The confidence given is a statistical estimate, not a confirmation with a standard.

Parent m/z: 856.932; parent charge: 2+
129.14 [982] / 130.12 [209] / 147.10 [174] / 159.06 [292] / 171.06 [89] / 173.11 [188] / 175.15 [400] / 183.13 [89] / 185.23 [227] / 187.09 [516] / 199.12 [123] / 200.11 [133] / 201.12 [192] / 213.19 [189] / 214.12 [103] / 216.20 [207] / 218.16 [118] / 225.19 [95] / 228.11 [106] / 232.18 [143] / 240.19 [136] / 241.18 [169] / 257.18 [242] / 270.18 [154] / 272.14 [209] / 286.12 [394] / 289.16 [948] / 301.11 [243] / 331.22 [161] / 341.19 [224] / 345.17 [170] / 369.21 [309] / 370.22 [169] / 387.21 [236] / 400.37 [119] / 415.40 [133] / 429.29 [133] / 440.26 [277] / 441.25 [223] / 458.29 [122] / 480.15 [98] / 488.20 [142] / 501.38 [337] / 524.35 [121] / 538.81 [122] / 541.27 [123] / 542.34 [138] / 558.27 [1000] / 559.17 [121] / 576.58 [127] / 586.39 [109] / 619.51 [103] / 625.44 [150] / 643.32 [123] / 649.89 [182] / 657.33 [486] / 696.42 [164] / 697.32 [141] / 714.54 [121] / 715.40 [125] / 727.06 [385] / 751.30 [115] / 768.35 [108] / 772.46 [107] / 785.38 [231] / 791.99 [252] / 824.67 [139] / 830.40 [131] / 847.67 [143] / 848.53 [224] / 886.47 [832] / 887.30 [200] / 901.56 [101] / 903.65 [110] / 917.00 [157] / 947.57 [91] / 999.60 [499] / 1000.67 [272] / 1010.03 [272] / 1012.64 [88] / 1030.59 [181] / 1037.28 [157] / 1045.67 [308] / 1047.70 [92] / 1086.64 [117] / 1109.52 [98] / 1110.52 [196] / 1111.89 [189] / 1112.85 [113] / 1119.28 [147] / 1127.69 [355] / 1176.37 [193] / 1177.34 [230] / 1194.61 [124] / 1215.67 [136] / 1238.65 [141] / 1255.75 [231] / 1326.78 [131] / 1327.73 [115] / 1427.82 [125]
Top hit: DAVTAQQITQVGPDNR (99%)
Mods: none; Elemental formula: C70H117N23O27; Theoretical neutral mass: 1711.8489 Da; Bond coverage: 13 of 15; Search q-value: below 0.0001; Neutral mass: 1711.849 Da
Marked peaks:
558.27 y5
289.16 y2
886.47 y8
187.09 b2
999.60 y9
657.33 y6
175.15 y1
286.12 b3
1127.69 y10
501.38 y4
369.21 b4-H2O
159.06 a2
440.26 b5-H2O
1000.67 y9 isotope
387.21 b4
785.38 y7
1255.75 y11
272.14 y2-NH3
887.30 y8 isotope
696.42 b7-H2O
1238.65 y11-NH3
1326.78 y12
1427.82 y13
1194.61 b12-H2O
541.27 y5-NH3
458.29 b5
559.17 y5 isotope
714.54 y13++ or b7
1327.73 y12 isotope
586.39 b6
768.35 y7-NH3

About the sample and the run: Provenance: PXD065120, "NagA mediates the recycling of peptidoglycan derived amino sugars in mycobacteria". This one is from Mycolicibacterium smegmatis. Recorded for this sample: material: whole cells; medium: Middlebrook 7H9; time: mid-exponential phase (OD600 0.8); genotype: wild type. The proteins were cleaved with trypsin. What were the spectra measured on? Orbitrap Fusion. MS2 resolution: low (0.5 m/z tolerance).